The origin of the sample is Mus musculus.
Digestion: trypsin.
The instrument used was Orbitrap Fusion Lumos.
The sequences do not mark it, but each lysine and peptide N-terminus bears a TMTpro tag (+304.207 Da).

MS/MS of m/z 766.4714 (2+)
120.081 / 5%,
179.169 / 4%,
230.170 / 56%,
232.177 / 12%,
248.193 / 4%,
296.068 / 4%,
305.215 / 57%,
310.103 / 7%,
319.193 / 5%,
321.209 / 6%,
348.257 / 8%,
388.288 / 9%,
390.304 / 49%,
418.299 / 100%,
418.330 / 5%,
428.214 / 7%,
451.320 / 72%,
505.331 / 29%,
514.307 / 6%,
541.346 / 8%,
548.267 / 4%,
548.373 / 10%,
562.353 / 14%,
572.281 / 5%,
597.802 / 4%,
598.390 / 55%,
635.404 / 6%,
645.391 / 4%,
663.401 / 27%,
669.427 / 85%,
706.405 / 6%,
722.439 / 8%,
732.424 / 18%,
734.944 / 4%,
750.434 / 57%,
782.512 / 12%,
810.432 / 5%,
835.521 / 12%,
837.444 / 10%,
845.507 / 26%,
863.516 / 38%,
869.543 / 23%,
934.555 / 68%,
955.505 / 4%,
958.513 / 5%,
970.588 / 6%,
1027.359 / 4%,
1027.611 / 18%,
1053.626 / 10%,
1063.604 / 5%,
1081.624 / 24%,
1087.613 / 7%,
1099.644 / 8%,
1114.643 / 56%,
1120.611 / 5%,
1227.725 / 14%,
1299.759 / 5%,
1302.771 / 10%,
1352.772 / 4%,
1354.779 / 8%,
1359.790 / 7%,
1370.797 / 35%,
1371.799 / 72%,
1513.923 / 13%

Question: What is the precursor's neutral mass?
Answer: The neutral mass is 1530.928 Da, from (m/z − 1.00728) × 2.

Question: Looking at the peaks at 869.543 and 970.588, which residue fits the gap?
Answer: That is a gap of 101.045, so it matches threonine (T) (residue mass 101.048).

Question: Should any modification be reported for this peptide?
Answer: No, nothing to report.

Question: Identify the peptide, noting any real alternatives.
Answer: ISGTSIAFK - high, 99%

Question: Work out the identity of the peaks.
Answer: {"120.081": "immonium F", "305.215": "intact tag", "390.304": "a1", "418.299": "b1", "451.320": "y1", "505.331": "b2", "514.307": "y7^2", "562.353": "b3", "598.390": "y2", "635.404": "a4", "645.391": "b4-H2O", "663.401": "b4", "669.427": "y3", "722.439": "a5", "732.424": "b5-H2O", "750.434": "b5", "782.512": "y4", "835.521": "a6", "845.507": "b6-H2O", "863.516": "b6", "869.543": "y5", "934.555": "b7", "970.588": "y6", "1027.611": "y7", "1053.626": "a8", "1063.604": "b8-H2O", "1081.624": "b8", "1114.643": "y8"}

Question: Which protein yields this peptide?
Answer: Serine/threonine-protein kinase MARK1 (Mark1, Q8VHJ5), residues 775 to 783; number of other genes with the same peptide: 1.

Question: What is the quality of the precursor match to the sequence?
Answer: Theory gives m/z 766.4706; the error is then +1.0 ppm.

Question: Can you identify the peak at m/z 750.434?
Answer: The m/z 750.434 peak is b5, meaning the first 5 residues (ISGTS), charge 1+.